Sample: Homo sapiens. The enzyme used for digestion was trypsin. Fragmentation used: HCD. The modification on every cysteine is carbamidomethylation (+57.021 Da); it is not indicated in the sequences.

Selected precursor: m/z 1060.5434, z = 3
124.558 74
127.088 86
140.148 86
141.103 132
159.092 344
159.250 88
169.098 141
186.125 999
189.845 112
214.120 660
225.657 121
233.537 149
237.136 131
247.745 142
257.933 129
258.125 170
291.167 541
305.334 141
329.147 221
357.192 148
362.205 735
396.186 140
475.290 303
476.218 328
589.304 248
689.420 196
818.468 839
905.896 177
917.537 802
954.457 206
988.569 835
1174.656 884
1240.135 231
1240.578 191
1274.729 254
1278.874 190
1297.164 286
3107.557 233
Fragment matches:
- y3+, 291.167
- y4+, 362.205
- y5+, 475.290
- y7+, 689.420
- y8+, 818.468
- y9+, 917.537
- y10+, 988.569
- y11+, 1174.656
- b2+, 214.120
- b3+, 329.147
- b4+, 476.218
- b5+, 589.304
- a2+, 186.125
- HV internal, 237.136
- WA internal, 258.125
- AVW internal, 357.192
- W immonium, 159.092
Best candidate: NVDFLIAEYFEHVEEAVWAVETLIASGK [probable]
Mods: none | Theoretical neutral mass: 3178.5863 Da | Precursor error: +6.9 ppm | From protein: Betaine--homocysteine S-methyltransferase 1 (BHMT, Q93088) | Residues: 152-179 | Organism: Homo sapiens | Precursor neutral mass: 3178.608 Da